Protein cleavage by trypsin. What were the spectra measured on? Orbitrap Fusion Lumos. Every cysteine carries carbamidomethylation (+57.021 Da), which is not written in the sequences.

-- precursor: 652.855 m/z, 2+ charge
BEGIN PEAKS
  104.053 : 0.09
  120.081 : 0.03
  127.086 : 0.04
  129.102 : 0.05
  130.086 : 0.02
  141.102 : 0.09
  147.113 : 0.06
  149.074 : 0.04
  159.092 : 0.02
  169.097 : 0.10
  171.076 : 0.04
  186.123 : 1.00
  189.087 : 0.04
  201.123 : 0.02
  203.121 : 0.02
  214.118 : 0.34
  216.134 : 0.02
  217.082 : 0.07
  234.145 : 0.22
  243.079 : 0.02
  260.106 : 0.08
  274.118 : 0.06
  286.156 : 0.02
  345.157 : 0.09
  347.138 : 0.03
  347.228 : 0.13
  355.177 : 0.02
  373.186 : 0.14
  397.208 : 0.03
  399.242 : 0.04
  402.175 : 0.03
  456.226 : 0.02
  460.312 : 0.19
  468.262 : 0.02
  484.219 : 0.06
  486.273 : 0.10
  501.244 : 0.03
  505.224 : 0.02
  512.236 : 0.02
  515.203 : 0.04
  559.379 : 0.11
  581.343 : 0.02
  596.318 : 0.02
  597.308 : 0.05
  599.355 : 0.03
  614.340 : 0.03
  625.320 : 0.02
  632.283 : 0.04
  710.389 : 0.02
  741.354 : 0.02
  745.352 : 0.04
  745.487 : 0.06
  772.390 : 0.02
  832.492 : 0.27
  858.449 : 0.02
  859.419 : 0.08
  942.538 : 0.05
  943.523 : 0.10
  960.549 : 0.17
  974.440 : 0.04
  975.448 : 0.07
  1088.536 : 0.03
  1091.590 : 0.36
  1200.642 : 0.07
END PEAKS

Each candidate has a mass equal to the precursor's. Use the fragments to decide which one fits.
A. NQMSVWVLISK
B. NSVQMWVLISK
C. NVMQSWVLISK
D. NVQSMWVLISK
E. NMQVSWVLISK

C; NVMQSWVLISK. Number of matched b and y ions: 5 for A, 5 for B, 10 for C, 7 for D and 6 for E.

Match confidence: 99%
Peak assignments:
104.05,Imm-M
129.10,y(1)-H2O
130.09,y(1)-NH3
147.11,y(1)
159.09,Imm-W
186.12,a(2)
201.12,int(IS)
214.12,b(2)
216.13,y(2)-H2O
234.15,y(2)
260.11,int(MQ)
274.12,int(SW)
286.16,int(WV)
345.16,b(3)
347.14,int(MQS)
347.23,y(3)
355.18,int(SWV-H2O)
373.19,int(SWV)
399.24,int(WVL)
402.18,int(QSW)
460.31,y(4)
486.27,int(SWVL)
501.24,int(QSWV)
559.38,y(5)
832.49,y(7)
942.54,y(8)-H2O
943.52,y(8)-NH3
960.55,y(8)
1091.59,y(9)